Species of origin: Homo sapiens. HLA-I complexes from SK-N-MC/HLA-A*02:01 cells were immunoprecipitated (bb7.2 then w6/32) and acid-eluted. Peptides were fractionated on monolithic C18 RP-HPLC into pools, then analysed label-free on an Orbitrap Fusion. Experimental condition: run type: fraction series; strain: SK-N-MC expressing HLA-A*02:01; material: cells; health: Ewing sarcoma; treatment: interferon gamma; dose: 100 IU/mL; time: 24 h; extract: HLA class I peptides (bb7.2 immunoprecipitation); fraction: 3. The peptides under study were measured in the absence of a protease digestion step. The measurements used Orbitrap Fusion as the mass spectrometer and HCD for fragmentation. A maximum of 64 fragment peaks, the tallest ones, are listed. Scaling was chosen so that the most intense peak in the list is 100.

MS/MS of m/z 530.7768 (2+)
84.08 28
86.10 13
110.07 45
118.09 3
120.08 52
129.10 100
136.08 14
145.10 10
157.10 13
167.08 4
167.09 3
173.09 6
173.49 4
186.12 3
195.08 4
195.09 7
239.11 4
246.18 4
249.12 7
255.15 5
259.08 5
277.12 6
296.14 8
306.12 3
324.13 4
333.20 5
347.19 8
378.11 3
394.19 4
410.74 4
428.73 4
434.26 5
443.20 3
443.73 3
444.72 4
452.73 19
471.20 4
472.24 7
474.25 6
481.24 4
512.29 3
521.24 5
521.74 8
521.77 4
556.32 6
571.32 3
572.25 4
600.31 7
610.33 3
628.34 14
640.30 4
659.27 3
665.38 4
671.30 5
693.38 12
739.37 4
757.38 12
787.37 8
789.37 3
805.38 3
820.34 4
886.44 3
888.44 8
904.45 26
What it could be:
- GVFEGHTSKV - 99%
Modified residues: none
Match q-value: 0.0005
Precursor neutral mass: 1059.539 Da
Fragment assignments:
84.08 28 imm K-NH3
86.10 13 n/a
110.07 45 imm H
118.09 3 y(1)
120.08 52 imm F
129.10 100 a(2)
136.08 14 n/a
145.10 10 n/a
157.10 13 b(2)
167.08 4 n/a
167.09 3 int GH-CO
173.09 6 n/a
173.49 4 n/a
186.12 3 n/a
195.08 4 n/a
195.09 7 int GH
239.11 4 int HT
246.18 4 y(2)
249.12 7 int FE-CO
255.15 5 n/a
259.08 5 n/a
277.12 6 int FE
296.14 8 int GHT
306.12 3 int EGH-H2O
324.13 4 int EGH
333.20 5 n/a
347.19 8 n/a
378.11 3 n/a
394.19 4 n/a
410.74 4 n/a
428.73 4 n/a
434.26 5 y(4)
443.20 3 n/a
443.73 3 y(8)-H2O^2
444.72 4 n/a
452.73 19 y(8)^2
471.20 4 int FEGH
472.24 7 b(9)^2
474.25 6 n/a
481.24 4 n/a
512.29 3 n/a
521.24 5 n/a
521.74 8 n/a
521.77 4 p-H2O^2
556.32 6 n/a
571.32 3 y(5)
572.25 4 n/a
600.31 7 n/a
610.33 3 y(6)-H2O
628.34 14 y(6)
640.30 4 n/a
659.27 3 n/a
665.38 4 n/a
671.30 5 n/a
693.38 12 n/a
739.37 4 y(7)-H2O
757.38 12 y(7)
787.37 8 n/a
789.37 3 n/a
805.38 3 n/a
820.34 4 n/a
886.44 3 y(8)-H2O
888.44 8 n/a
904.45 26 y(8)